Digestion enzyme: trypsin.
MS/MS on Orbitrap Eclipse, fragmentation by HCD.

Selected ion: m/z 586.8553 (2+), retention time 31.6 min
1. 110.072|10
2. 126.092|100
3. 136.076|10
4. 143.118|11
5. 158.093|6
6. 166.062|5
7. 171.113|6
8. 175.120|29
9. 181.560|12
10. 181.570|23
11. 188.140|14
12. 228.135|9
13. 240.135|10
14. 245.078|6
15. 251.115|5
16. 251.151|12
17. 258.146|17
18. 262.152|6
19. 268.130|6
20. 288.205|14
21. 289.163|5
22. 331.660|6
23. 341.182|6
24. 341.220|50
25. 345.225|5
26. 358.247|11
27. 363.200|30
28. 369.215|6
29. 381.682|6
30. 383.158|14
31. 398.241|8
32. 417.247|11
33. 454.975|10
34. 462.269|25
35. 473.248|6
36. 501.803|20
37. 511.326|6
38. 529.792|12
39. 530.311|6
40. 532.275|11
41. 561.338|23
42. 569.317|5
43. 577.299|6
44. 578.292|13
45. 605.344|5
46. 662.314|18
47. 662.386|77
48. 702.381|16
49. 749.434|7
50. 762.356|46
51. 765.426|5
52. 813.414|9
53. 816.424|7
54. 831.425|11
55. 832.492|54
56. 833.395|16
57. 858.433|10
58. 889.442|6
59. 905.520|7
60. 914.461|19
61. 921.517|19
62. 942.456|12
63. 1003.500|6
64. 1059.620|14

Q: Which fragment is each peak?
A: {"175.120": "y1", "262.152": "y2", "363.200": "y3", "462.269": "y4", "561.338": "y5", "662.386": "y6", "832.492": "y7", "501.803": "y8²⁺", "1059.620": "y9", "530.311": "y9²⁺", "171.113": "b2", "341.220": "b3", "511.326": "b4", "158.093": "y1-NH3", "143.118": "a2", "398.241": "internal GK(+42.01)K(+42.01)", "126.092": "K(ac)-NH3 immonium"}

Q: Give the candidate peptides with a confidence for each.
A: LGK(+42.01)K(+42.01)TVVTSR, fairly confident, 90%

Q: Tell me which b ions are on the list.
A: b2, b3 and b4.